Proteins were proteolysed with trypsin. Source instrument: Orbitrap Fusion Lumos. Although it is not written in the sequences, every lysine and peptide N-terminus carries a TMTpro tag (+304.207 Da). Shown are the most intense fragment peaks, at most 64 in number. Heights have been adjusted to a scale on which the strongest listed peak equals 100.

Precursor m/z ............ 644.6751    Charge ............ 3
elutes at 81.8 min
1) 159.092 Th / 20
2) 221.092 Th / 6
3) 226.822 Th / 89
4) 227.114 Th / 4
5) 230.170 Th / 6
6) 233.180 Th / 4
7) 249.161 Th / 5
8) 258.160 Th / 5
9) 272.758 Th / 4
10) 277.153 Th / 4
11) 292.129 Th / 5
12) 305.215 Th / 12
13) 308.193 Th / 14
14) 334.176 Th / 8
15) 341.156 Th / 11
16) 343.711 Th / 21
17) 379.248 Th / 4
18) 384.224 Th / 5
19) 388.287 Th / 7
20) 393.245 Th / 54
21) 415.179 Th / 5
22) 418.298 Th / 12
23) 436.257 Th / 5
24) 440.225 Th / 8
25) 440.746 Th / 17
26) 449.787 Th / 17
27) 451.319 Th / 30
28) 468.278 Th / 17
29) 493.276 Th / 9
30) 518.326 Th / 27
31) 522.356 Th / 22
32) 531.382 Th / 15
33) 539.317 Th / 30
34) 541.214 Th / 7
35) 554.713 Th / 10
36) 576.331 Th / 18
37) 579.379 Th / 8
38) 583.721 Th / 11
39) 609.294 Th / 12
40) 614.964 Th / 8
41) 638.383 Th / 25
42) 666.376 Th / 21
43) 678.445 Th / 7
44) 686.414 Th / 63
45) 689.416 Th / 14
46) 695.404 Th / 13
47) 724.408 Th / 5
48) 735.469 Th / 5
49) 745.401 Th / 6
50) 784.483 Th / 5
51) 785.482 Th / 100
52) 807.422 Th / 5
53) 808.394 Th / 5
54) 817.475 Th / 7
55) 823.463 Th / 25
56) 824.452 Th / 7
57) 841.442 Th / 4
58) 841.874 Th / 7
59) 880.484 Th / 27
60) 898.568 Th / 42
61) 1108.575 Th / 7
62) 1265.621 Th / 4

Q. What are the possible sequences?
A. YAVGQGPMWVVVNAH (confidence 99%)

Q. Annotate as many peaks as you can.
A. 539.317: b2, 880.484: b6, 823.463: b5, 638.383: b3, 159.092: imm W, 468.278: b1, 695.404: b4, 305.215: intact tag, 341.156: y3, 440.225: y4, 1108.575: b8, 384.224: VVNA internal, 807.422: y7-NH3, 415.179: PMW internal, 227.114: y2

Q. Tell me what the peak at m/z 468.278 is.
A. The peak at m/z 468.278 is assigned to b1, which represents the first residue (Y), charge 1+.